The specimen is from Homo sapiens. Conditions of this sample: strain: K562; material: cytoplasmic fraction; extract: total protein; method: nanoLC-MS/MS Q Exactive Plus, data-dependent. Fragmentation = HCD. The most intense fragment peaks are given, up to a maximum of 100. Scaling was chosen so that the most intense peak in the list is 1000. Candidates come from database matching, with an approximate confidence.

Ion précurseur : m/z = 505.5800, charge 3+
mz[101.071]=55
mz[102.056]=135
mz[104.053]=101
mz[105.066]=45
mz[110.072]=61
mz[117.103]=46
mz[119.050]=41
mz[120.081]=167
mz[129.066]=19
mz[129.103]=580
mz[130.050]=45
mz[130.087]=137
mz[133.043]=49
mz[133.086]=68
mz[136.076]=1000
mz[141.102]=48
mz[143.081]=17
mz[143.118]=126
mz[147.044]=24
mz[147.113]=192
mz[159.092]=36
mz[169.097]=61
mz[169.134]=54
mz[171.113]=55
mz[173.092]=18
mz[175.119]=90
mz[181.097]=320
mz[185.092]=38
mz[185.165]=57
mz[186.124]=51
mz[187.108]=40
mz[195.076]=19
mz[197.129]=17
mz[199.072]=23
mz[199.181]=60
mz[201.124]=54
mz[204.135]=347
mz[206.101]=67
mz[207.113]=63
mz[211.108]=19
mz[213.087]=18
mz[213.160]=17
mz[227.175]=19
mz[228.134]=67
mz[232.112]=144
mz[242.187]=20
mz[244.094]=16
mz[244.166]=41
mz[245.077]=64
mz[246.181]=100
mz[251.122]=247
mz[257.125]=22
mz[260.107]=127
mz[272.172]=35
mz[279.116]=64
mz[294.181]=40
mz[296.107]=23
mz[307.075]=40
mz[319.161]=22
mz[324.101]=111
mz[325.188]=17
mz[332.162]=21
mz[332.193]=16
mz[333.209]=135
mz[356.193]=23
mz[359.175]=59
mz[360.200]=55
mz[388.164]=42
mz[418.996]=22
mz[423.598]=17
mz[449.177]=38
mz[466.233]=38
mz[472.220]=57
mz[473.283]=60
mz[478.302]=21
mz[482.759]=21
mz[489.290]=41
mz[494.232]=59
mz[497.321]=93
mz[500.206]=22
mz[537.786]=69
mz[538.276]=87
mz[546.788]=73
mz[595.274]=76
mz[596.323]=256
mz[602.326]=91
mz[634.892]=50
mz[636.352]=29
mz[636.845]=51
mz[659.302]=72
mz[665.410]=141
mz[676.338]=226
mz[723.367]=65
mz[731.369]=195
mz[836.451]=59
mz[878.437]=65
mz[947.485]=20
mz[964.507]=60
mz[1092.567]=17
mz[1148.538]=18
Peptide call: YC(+57.02)VQQLKEFDGK
Confidence in the match: 99%
Modifications: carbamidomethylation on C2
Elemental formula: C67H103N17O21S
Calculated mass: 1513.7235 Da
Precursor mass error: -3.5 ppm
Cleavages seen: 11 of 11
Labelled peaks: 101.07 imm. Q; 102.06 imm. E; 120.08 imm. F; 129.10 y1-H2O; 130.09 y1-NH3; 133.04 imm. C(cam); 136.08 imm. Y; 147.11 y1; 186.12 y2-H2O; 187.11 y2-NH3; 204.14 y2; 296.11 a2; 319.16 y3; 324.10 b2; 356.19 internal-VQQ; 388.16 internal-C(+57.02)VQ; 466.23 y4; 482.76 y8(2+); 537.79 y9-H2O(2+); 538.28 y9-NH3(2+); 546.79 y9(2+); 595.27 y5; 596.32 y10(2+); 676.34 y11(2+); 723.37 y6; 836.45 y7; 947.49 y8-NH3; 964.51 y8; 1092.57 y9